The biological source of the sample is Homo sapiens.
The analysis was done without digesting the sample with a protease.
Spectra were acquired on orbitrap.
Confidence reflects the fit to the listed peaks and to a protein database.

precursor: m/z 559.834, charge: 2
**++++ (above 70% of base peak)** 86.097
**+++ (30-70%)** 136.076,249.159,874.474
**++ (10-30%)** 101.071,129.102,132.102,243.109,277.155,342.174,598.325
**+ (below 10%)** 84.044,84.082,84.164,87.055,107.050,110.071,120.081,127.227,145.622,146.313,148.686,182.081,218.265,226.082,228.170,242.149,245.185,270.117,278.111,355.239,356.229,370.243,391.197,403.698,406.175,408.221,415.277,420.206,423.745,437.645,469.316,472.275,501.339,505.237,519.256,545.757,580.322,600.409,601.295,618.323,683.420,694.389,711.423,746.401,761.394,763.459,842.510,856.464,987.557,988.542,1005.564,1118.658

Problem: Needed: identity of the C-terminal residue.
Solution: L/I = leucine or isoleucine.

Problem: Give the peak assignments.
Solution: 132.102 y1 +I, 245.185 y2 +I, 501.339 y4 +KQ, 600.409 y5 +V, 842.510 y7 +NQ, 1005.564 y8 +Y, 277.155 b2 +IY, 391.197 b3 +N, 519.256 b4 +Q, 618.323 b5 +V, 874.474 b7 +KQ, 987.557 b8 +I, 356.229 y6-NH3 2+, 988.542 y8-NH3, 601.295 b5-NH3, 856.464 b7-H2O, 249.159 a2, 1118.658 parent, 228.170 internal VK, 242.149 internal QI, 243.109 internal NQ, 278.111 internal YN, 342.174 internal NQV, 370.243 internal KQI, 469.316 internal VKQI, 505.237 internal YNQV, 84.044 imm. Q-NH3, 84.082 imm. K-NH3, 86.097 imm. L/I, 87.055 imm. N, 101.071 imm. Q, 136.076 imm. Y

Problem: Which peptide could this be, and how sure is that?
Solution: IYNQVKQII
Match confidence: 99%
Close rivals: -

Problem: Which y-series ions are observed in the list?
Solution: y1, y2, y4, y5, y7 and y8.